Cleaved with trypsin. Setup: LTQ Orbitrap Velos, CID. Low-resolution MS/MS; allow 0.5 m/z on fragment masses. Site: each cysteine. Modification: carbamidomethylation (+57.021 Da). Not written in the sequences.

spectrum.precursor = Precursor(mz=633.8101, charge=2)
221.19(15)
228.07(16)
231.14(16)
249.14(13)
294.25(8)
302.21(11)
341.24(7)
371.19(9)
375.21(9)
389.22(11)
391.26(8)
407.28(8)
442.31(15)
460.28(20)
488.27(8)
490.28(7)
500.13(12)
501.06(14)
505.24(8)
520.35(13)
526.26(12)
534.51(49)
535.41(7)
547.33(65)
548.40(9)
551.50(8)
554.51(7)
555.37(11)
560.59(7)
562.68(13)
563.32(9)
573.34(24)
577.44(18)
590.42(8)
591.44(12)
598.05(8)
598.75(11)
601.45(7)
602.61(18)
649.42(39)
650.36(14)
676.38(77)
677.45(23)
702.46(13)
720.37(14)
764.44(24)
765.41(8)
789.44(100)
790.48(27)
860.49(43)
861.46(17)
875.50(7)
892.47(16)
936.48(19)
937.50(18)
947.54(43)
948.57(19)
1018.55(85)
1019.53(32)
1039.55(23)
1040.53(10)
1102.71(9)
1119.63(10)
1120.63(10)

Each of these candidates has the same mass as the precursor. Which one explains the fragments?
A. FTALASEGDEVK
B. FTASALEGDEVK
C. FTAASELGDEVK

Candidate B. The number of matched b and y ions is 13 for A, 16 for B and 13 for C.

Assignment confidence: fairly high, 90%
Ions assigned: 221.19 a2, 231.14 b2-H2O, 249.14 b2, 302.21 b3-H2O, 375.21 y3, 389.22 b4-H2O, 407.28 b4, 460.28 b5-H2O, 490.28 y4, 547.33 y5, 548.40 y5 iso1, 560.59 y11++, 563.32 a6, 573.34 b6-H2O, 591.44 b6, 676.38 y6, 677.45 y6 iso1, 702.46 b7-H2O, 720.37 b7, 789.44 y7, 790.48 y7 iso1, 860.49 y8, 861.46 y8 iso1, 875.50 b9-NH3, 892.47 b9, 947.54 y9, 948.57 y9 iso1, 1018.55 y10, 1019.53 y10 iso1, 1119.63 y11, 1120.63 b11